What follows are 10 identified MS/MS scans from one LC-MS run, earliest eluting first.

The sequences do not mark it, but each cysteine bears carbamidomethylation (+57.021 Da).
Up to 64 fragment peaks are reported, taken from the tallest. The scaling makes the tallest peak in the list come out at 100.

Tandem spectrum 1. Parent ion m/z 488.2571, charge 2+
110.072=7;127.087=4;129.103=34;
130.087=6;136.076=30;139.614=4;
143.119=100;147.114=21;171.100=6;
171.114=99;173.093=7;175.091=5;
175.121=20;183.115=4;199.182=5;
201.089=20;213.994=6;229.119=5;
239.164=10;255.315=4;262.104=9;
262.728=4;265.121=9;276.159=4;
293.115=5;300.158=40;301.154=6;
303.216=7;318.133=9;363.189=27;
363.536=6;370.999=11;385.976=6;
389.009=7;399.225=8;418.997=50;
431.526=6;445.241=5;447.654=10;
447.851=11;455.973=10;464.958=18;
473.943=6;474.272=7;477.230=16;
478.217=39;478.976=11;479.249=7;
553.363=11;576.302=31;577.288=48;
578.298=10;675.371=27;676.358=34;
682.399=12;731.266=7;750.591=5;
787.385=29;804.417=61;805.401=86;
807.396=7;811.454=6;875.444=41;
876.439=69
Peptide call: VAEVVN(+0.98)SEK (0.99)
Formula: C41H70N10O17
Monoisotopic mass: 974.4920 Da
Precursor error: +7.8 ppm
Matched intensity: 55%
Bonds covered: 8 of 8
Protein match: Dedicator of cytokinesis protein 10 (DOCK10, Q96BY6)
Protein positions: 1863-1871
Peak identities: a2 143.119; b2 171.114; y7 805.401; y8 876.439; y5 577.288; b3 300.158; y4 478.217; y1-H2O 129.103; y6 676.358; y7-H2O 787.385; y3 363.189; y1 147.114; int(AE) 201.089; b4 399.225; int(AE-CO) 173.093; precursor-H2O++ 479.249; y1-NH3 130.087; int(EV) 229.119; y2 276.159

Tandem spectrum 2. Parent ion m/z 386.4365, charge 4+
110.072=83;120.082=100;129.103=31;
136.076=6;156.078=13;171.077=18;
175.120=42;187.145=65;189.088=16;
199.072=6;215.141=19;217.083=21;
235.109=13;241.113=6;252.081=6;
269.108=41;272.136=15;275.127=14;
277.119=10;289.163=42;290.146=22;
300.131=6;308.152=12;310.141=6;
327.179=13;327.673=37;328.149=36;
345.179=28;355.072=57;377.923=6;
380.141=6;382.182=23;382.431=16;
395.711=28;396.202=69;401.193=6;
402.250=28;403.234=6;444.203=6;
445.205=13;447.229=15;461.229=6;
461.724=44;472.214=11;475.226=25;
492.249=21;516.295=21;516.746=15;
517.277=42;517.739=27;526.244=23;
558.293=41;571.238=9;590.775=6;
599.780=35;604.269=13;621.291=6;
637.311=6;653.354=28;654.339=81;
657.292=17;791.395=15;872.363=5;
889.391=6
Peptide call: KTDFEMHHN(+0.98)INR (0.90); else KTDFEMHHNIN(+0.98)R (0.05)
Formula: C65H99N21O21S
Monoisotopic mass: 1541.7045 Da
Precursor error: +8.0 ppm
Matched intensity: 68%
Bonds covered: 11 of 11
Protein match: Dedicator of cytokinesis protein 10 (DOCK10, Q96BY6)
Protein positions: 1965-1976
Peak identities, taking the likeliest candidate: Imm-F 120.082; Imm-H 110.072; y5 654.339; y6++ 396.202; y7++ 461.724; y4 517.277; y1 175.120; y2 289.163; int(MH) 269.108; y5++ 327.673; b3-NH3 328.149; y9++ 599.780; b3 345.179; y3 402.250; b4-NH3 475.226; y8++ 526.244; precursor-NH3++++ 382.182; b4 492.249; int(TD) 217.083; y10++ 657.292; int(TD-CO) 189.088; precursor-NH3++++ M+1 382.431; y6 791.395; y2-NH3 272.136; int(HH) 275.127; b5-NH3 604.269; b7++ 445.205; y7+++ 308.152; y11+++ 472.214; int(FE) 277.119; b9++ 571.238; int(MH-CO) 241.113; y5-NH3 637.311; y9-H2O++ 590.775; b5 621.291; b7 889.391; int(TD-H2O) 199.072; b7-NH3 872.363

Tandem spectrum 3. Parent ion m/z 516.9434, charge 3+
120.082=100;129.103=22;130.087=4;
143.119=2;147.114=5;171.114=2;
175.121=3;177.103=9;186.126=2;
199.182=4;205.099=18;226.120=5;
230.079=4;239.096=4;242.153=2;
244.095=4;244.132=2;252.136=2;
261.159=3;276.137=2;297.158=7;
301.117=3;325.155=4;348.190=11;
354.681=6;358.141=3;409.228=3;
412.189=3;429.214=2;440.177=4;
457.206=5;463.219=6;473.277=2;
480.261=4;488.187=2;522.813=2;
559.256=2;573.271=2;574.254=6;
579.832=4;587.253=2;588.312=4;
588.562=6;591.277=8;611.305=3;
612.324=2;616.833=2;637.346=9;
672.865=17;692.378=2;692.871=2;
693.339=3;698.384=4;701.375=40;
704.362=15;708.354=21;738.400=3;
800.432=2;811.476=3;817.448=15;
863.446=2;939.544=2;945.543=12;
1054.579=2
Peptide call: FGADNVKIIQDSNK (0.99)
Formula: C67H109N19O23
Monoisotopic mass: 1547.7944 Da
Precursor error: +9.0 ppm
Matched intensity: 73%
Bonds covered: 13 of 13
Protein match: Dedicator of cytokinesis protein 10 (DOCK10, Q96BY6)
Protein positions: 1921-1934
Peak identities: Imm-F 120.082; y13++ 701.375; y1-H2O 129.103; b2 205.099; y12++ 672.865; y6 704.362; y7 817.448; y8 945.543; y3 348.190; a2 177.103; y11++ 637.346; y5 591.277; y4 463.219; y5-NH3 574.254; y1 147.114; y10++ 579.832; int(DN) 230.079; int(QD) 244.095; y1-NH3 130.087; int(ADN) 301.117; int(GADN) 358.141; y7++ 409.228; y2 261.159; b13-NH3++ 693.339; y8++ 473.277; int(IQ) 242.153; y2-NH3 244.132; b3 276.137; y5-H2O 573.271; b6-NH3 587.253; y9++ 522.813

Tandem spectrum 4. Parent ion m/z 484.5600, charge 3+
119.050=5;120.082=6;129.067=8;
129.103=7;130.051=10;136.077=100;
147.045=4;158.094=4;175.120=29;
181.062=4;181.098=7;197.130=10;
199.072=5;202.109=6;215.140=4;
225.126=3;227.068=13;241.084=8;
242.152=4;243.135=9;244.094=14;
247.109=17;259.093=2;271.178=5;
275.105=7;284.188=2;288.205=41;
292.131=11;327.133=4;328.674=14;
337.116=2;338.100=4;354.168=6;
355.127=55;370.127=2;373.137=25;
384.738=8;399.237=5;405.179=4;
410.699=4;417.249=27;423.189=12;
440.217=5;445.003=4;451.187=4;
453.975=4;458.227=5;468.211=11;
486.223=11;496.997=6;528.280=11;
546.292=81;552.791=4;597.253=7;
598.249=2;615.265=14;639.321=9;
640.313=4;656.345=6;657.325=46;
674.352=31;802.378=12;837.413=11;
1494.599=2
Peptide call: EDQLEYQEELR (0.90)
Formula: C61H94N16O25
Monoisotopic mass: 1450.6576 Da
Precursor error: +0.4 ppm
Matched intensity: 76%
Bonds covered: 8 of 10
Protein match: Dedicator of cytokinesis protein 10 (DOCK10, Q96BY6)
Protein positions: 2121-2131
Peak identities: Imm-Y 136.077; y4 546.292; b3-H2O 355.127; y5-NH3 657.325; y2 288.205; y5 674.352; y1 175.120; y3 417.249; b3 373.137; int(DQ) 244.094; b5 615.265; y5-H2O++ 328.674; b2-H2O 227.068; int(YQ) 292.131; y6 837.413; y4-H2O 528.280; b4-H2O 468.211; b4 486.223; int(LE) 243.135; int(EE-H2O) 241.084; b5-H2O 597.253; y5-H2O 656.345; y3-H2O 399.237; y2-NH3 271.178; a4 458.227; y6-NH3++ 410.699; int(LE-CO) 215.140; int(QL) 242.152; y1-NH3 158.094; int(LE-H2O) 225.126; int(EE) 259.093

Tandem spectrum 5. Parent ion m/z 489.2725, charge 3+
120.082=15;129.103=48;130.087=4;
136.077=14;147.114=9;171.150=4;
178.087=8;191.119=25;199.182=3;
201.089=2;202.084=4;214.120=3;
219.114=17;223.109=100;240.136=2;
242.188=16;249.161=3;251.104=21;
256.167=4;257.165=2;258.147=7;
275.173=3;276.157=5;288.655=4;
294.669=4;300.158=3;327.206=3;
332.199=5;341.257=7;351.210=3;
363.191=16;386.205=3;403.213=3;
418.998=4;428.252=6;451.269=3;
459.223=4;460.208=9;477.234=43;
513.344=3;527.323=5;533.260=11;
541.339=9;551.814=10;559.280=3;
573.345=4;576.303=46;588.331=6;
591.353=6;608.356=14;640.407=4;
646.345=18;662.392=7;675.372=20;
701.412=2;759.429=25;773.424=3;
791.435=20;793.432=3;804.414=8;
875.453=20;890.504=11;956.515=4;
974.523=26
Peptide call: SYLKVAEVVNSEK (0.99)
Formula: C65H108N16O22
Monoisotopic mass: 1464.7824 Da
Precursor error: +9.0 ppm
Matched intensity: 73%
Bonds covered: 11 of 12
Protein match: Dedicator of cytokinesis protein 10 (DOCK10, Q96BY6)
Protein positions: 1859-1871
Peak identities: a2 223.109; y1-H2O 129.103; y5 576.303; y4 477.234; y9 974.523; b2 251.104; y6 675.372; b7 791.435; y8 875.453; y3 363.191; int(LK) 242.188; y11++ 608.356; Imm-Y 136.077; b8 890.504; y10++ 551.814; y4-NH3 460.208; y1 147.114; y7 804.414; int(LKV) 341.257; b6 662.392; y2-H2O 258.147; int(KVAE) 428.252; b5 591.353; y2 276.157; y9-H2O 956.515; b5-H2O 573.345; int(NS) 202.084; y4-H2O 459.223; y5++ 288.655; y1-NH3 130.087; int(VAE) 300.158; b7-H2O 773.424; y5-NH3 559.280; int(VN) 214.120; int(AE) 201.089

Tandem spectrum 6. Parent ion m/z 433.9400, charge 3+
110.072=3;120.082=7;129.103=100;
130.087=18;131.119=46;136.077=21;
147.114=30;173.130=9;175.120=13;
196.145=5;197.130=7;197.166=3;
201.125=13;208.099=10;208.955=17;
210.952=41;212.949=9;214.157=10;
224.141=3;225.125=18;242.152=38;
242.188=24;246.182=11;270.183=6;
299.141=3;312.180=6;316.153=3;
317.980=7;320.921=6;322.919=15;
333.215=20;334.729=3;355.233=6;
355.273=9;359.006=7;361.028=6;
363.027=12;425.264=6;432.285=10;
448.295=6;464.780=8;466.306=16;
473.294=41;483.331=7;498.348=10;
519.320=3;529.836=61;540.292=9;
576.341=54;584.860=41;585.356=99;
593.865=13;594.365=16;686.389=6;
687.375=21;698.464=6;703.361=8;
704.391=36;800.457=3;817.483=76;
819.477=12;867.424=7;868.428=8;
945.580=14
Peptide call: LQLKLQGSVSVK (0.99)
Formula: C58H106N16O17
Monoisotopic mass: 1298.7922 Da
Precursor error: +4.6 ppm
Matched intensity: 67%
Bonds covered: 10 of 11
Protein match: Dedicator of cytokinesis protein 10 (DOCK10, Q96BY6)
Protein positions: 2057-2068
Peak identities: y1-H2O 129.103; y11-NH3++ 585.356; y8 817.483; y10++ 529.836; y6 576.341; y11-H2O++ 584.860; y9++ 473.294; b2 242.152; y1 147.114; int(LK) 242.188; y7-NH3 687.375; y3 333.215; b2-NH3 225.125; y1-NH3 130.087; y11++ M+1 594.365; b4-NH3 466.306; y9 945.580; y11++ 593.865; y2 246.182; a2 214.157; y4 432.285; int(LKL) 355.273; y9-NH3++ 464.780; b4 483.331; b3 355.233; y7-H2O 686.389; b2-H2O 224.141; y8-NH3 800.457; y5 519.320

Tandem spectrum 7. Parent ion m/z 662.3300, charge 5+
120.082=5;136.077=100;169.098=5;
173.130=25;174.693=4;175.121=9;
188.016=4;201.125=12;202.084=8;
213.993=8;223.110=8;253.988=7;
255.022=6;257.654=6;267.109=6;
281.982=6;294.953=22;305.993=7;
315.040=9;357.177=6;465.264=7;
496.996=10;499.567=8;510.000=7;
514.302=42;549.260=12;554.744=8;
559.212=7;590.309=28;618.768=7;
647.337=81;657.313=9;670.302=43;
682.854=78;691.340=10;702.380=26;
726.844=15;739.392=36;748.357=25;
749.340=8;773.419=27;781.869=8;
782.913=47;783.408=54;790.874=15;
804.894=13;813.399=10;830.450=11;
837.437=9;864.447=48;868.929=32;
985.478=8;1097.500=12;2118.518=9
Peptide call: EHEKDPEM(+15.99)LVDLQYSLANSYASTPELRR (0.90)
Formula: C142H223N39O50S
Monoisotopic mass: 3306.5827 Da
Precursor error: +9.3 ppm
Matched intensity: 61%
Bonds covered: 11 of 27
Protein match: Dedicator of cytokinesis protein 10 (DOCK10, Q96BY6)
Protein positions: 1673-1700
Peak identities: Imm-Y 136.077; y11++ 647.337; y12++ 682.854; y14++ M+1 783.408; y15++ 864.447; y14++ 782.913; b11++ 670.302; y13++ 739.392; y10++ 590.309; int(SL-CO) 173.130; b12++ 726.844; b13++ 790.874; int(SL) 201.125; y1 175.121; b9-NH3++ 554.744; b13-H2O++ 781.869; int(NS) 202.084; y8++ 465.264; b2 267.109; int(DLQ) 357.177

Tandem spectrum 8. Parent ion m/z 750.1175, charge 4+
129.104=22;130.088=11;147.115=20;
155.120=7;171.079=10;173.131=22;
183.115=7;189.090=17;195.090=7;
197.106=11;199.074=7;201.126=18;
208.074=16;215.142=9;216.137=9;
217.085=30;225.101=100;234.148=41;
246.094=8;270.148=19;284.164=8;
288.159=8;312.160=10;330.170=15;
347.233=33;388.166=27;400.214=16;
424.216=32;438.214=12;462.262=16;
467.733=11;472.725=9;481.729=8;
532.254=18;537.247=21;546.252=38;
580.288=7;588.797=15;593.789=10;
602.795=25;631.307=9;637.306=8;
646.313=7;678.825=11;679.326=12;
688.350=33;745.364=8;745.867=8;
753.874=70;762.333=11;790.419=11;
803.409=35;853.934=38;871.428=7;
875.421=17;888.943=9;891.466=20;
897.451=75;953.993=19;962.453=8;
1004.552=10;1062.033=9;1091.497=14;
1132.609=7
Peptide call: SHYKDMLSELSTVMNEQITGRDDLSK (0.99)
Formula: C125H205N35O46S2
Monoisotopic mass: 2996.4219 Da
Precursor error: +6.3 ppm
Matched intensity: 85%
Bonds covered: 19 of 25
Protein match: Dedicator of cytokinesis protein 10 (DOCK10, Q96BY6)
Protein positions: 2132-2157
Peak identities: b2 225.101; y16++ 897.451; y13++ 753.874; y2 234.148; b9++ 546.252; y15++ 853.934; y14++ 803.409; y3 347.233; y12++ 688.350; int(SE) 217.085; b3 388.166; b10++ 602.795; y1-H2O 129.104; int(LS-CO) 173.131; b9-H2O++ 537.247; y1 147.115; y8 891.466; y17++ 953.993; int(STV-H2O) 270.148; int(LS) 201.126; b7 875.421; int(ST) 189.090; y4 462.262; int(LSE) 330.170; b9 1091.497; b7++ 438.214; b6 762.333; y7 790.419; y1-NH3 130.088; a2 197.106; b10-H2O++ 593.789; int(LSE-H2O) 312.160; int(ST-H2O) 171.079; y9 1004.552; int(IT) 215.142; y19++ 1062.033; y2-H2O 216.137; b8-H2O++ 472.725; y16-NH3++ 888.943; b8++ 481.729; int(MN) 246.094; precursor-NH3++++ 745.867; b8 962.453; y13-NH3++ 745.364; int(STV) 288.159; b11-H2O++ 637.306; int(SE-H2O) 199.074; b11++ 646.313; int(LS-H2O) 183.115; y10 1132.609

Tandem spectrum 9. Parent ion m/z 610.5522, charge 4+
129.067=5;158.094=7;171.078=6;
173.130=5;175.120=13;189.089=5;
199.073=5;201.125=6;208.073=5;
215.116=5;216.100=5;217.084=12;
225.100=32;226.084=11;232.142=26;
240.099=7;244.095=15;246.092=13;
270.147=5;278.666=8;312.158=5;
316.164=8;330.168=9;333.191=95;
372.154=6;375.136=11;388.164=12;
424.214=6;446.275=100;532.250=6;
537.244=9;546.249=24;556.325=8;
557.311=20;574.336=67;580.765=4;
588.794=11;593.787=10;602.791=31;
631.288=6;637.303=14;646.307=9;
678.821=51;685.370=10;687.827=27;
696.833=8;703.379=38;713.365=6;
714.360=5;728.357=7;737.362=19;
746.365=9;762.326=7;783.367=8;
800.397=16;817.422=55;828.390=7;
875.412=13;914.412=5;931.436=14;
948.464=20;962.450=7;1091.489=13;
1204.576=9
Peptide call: SHYKDMLSELSTVMNEQITGR (0.99)
Formula: C102H167N29O36S2
Monoisotopic mass: 2438.1570 Da
Precursor error: +9.3 ppm
Matched intensity: 87%
Bonds covered: 19 of 20
Protein match: Dedicator of cytokinesis protein 10 (DOCK10, Q96BY6)
Protein positions: 2132-2152
Peak identities: y4 446.275; y3 333.191; y5 574.336; y7 817.422; y6 703.379; b2 225.100; b10++ 602.791; b12-H2O++ 687.827; y2 232.142; b9++ 546.249; y8 948.464; y5-NH3 557.311; b13-H2O++ 737.362; y7-NH3 800.397; int(NE) 244.095; y8-NH3 931.436; b11-H2O++ 637.303; b7 875.412; b9 1091.489; int(MN) 246.092; y1 175.120; int(SE) 217.084; b3 388.164; y20++++ 588.794; int(MNE) 375.136; int(NE-H2O) 226.084; y6-H2O 685.370; b10-H2O++ 593.787; int(LSE) 330.168; b13++ 746.365; b11++ 646.307; b9-H2O++ 537.244; b10 1204.576; y3-NH3 316.164; b12++ 696.833; y5-H2O++ 278.666; y5-H2O 556.325; b8 962.450; y1-NH3 158.094; b6 762.326; b5 631.288; int(ST-H2O) 171.078; int(LS) 201.125; int(NEQ) 372.154; int(SE-H2O) 199.073; int(LS-CO) 173.130; int(NE-CO) 216.100; int(LSE-H2O) 312.158; y2-NH3 215.116; int(ST) 189.089

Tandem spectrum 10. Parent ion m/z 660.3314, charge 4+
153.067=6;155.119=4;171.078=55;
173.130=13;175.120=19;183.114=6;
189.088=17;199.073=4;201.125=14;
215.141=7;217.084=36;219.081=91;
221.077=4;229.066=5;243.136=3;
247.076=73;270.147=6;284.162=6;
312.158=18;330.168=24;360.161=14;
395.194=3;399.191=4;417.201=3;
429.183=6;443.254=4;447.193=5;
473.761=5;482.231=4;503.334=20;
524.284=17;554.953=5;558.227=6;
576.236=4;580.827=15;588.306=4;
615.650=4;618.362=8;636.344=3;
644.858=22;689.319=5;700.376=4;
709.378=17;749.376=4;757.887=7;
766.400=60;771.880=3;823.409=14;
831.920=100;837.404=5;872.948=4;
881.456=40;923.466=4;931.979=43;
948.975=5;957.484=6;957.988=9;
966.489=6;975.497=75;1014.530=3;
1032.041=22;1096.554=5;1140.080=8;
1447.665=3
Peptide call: DMLSELSTVMNEQITGRDDLSKR (0.99)
Formula: C107H184N32O41S2
Monoisotopic mass: 2637.2738 Da
Precursor error: +8.6 ppm
Matched intensity: 92%
Bonds covered: 17 of 22
Protein match: Dedicator of cytokinesis protein 10 (DOCK10, Q96BY6)
Protein positions: 2136-2158
Peak identities: y14++ 831.920; a2 219.081; y17++ 975.497; b2 247.076; y13++ 766.400; int(ST-H2O) 171.078; y16++ 931.979; y15++ 881.456; int(SE) 217.084; int(LSE) 330.168; y11++ 644.858; y18++ 1032.041; y4 503.334; y1 175.120; int(LSE-H2O) 312.158; y9++ 524.284; y12++ 709.378; int(ST) 189.088; y10++ 580.827; y14-NH3++ 823.409; b3 360.161; int(LS) 201.125; int(LS-CO) 173.130; y5 618.362; y20++ 1140.080; int(IT) 215.141; y13-NH3++ 757.887; b5-H2O 558.227; int(LS-H2O) 183.114; y17-H2O++ 966.489; b4-H2O 429.183; y19++ 1096.554; y8++ 473.761; b4 447.193; b2-H2O 229.066; b6 689.319; y14+++ 554.953; int(SE-H2O) 199.073; int(LSEL) 443.254; y15-NH3++ 872.948; b5 576.236; y16-NH3++ 923.466; y12-H2O++ 700.376; int(EL) 243.136; y11-NH3++ 636.344; int(SELS) 417.201

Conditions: The biological material was derived from Homo sapiens. Digested with trypsin. Frag. method: HCD.